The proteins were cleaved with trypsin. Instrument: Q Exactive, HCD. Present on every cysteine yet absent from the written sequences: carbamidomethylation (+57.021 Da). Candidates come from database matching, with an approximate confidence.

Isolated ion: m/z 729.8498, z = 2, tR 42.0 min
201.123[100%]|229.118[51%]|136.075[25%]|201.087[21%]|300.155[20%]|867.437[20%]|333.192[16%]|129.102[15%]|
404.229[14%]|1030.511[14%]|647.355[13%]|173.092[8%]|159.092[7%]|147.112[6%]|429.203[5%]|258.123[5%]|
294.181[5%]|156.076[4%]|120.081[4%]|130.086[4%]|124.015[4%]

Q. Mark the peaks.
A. 147.112 y1 +K, 333.192 y2 +W, 404.229 y3 +A, 647.355 y6 +GSV, 867.437 y8 +GY, 229.118 b2 +DI, 300.155 b3 +A, 429.203 b4 +E, 129.102 y1-H2O, 130.086 y1-NH3, 201.123 a2, 173.092 internal AE-CO, 201.087 internal AE, 258.123 internal AW, 136.075 imm Y, 159.092 imm W

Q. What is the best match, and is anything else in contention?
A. DIAEYGYGSVAWK
Probability correct: 99%

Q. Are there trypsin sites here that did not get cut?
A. None present.

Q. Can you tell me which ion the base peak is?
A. m/z 201.123 is assigned as a2, that is, the first 2 residues (DI), charge 1+, minus CO.

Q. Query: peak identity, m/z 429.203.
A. The annotation at m/z 429.203 is b4, which stands for the first 4 residues (DIAE), charge 1+.